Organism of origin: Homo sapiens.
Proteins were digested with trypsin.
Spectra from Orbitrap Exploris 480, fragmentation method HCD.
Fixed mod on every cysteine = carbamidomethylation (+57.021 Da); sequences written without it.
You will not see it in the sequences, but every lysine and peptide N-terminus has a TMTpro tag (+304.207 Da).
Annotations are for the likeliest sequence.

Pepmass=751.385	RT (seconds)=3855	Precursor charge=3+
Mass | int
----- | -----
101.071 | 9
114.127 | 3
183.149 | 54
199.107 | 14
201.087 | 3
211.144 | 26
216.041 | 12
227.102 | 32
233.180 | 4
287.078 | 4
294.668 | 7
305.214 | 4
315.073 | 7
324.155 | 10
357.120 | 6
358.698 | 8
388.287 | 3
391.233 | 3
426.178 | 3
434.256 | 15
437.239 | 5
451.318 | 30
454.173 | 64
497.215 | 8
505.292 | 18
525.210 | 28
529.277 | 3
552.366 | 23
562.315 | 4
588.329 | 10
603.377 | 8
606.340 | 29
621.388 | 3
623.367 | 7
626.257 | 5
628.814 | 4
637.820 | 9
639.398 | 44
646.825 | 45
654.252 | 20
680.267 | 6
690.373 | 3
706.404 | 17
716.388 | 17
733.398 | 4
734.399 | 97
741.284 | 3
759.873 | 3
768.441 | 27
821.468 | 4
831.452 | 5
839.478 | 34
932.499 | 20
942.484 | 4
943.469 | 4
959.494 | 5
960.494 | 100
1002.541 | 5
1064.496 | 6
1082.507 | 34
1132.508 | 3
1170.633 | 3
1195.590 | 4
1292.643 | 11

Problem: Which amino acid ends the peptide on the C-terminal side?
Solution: Lysine [K].

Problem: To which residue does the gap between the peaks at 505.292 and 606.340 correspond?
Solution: gap=101.048; residue=threonine (T); residue mass=101.048

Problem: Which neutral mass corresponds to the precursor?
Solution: That works out to 2251.133 Da: (m/z − 1.00728) × 3.

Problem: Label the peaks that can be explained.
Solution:
451.318 y1
552.366 y2
639.398 y3
768.441 y4
839.478 y5
1082.507 y6
1195.590 y7
1292.643 y8
646.825 y8 2+
759.873 y10 2+
434.256 b1
505.292 b2
606.340 b3
734.399 b4
831.452 b5
960.494 b6
1170.633 b8
621.388 y3-H2O
821.468 y5-H2O
1064.496 y6-H2O
637.820 y8-H2O 2+
588.329 b3-H2O
716.388 b4-H2O
942.484 b6-H2O
943.469 b6-NH3
706.404 a4
932.499 a6
183.149 int PI-CO
199.107 int PE-CO
201.087 int AE
211.144 int PI
227.102 int PE
287.078 int Y[Phospho]A-CO
315.073 int Y[Phospho]A
324.155 int PEP
357.120 int IY[Phospho]
437.239 int PEPI
454.173 int PIY[Phospho]
525.210 int PIY[Phospho]A
654.252 int PIY[Phospho]AE
680.267 int PEPIY[Phospho]
741.284 int PIY[Phospho]AES
101.071 imm. Q
216.041 imm. Y(ph)
305.214 whole tag

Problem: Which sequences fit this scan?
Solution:
* EATQPEPIY[Phospho]AESTK - near certain, 99%